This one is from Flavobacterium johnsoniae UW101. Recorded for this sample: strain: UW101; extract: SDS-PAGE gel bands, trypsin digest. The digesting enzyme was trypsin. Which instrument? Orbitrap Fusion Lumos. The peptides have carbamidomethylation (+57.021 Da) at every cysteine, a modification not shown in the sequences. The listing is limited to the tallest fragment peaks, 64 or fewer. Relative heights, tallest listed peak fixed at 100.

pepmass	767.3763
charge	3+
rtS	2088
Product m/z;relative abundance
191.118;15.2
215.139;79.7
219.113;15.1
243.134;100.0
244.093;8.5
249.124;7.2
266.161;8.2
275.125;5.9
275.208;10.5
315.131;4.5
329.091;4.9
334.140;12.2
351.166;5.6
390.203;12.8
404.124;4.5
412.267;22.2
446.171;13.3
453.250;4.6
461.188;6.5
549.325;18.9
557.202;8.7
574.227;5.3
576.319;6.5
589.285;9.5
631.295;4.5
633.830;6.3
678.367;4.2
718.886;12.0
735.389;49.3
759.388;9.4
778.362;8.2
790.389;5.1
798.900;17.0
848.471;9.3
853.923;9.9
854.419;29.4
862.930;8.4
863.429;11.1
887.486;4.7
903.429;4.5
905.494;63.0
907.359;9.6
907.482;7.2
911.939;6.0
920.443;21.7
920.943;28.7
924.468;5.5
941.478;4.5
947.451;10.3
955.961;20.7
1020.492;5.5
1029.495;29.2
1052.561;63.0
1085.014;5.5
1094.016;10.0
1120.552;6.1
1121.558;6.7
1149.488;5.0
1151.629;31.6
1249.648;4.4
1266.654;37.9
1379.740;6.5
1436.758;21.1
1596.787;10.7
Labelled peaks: 275.208 = y2 | 412.267 = y3 | 549.325 = y4 | 678.367 = y5 | 735.389 = y6 | 848.471 = y7 | 905.494 = y8 | 453.250 = y8 2+ | 1052.561 = y9 | 1151.629 = y10 | 576.319 = y10 2+ | 1266.654 = y11 | 633.830 = y11 2+ | 1379.740 = y12 | 1436.758 = y13 | 718.886 = y13 2+ | 1596.787 = y14 | 798.900 = y14 2+ | 862.930 = y15 2+ | 920.443 = y16 2+ | 955.961 = y17 2+ | 1029.495 = y18 2+ | 1094.016 = y19 2+ | 243.134 = b2 | 390.203 = b3 | 1149.488 = b10 | 887.486 = y8-H2O | 790.389 = y14-NH3 2+ | 853.923 = y15-H2O 2+ | 854.419 = y15-NH3 2+ | 947.451 = y17-NH3 2+ | 1020.492 = y18-H2O 2+ | 1085.014 = y19-H2O 2+ | 215.139 = a2 | 191.118 = int FA-CO | 219.113 = int FA | 244.093 = int DQ | 266.161 = int HK | 275.125 = int HH | 315.131 = int ADQ | 334.140 = int FAD | 404.124 = int DQC | 446.171 = int CGLD | 461.188 = int GEHH | 863.429 = y15 2+ 13C | 920.943 = y16 2+ 13C
Candidate peptides: {"IEFADQCGLDVFGIGEHHKK": 0.99}
Calculated mass: 2299.1056 Da | Mass error: +0.7 ppm | Intensity explained: 88% | Measured neutral mass: 2299.107 Da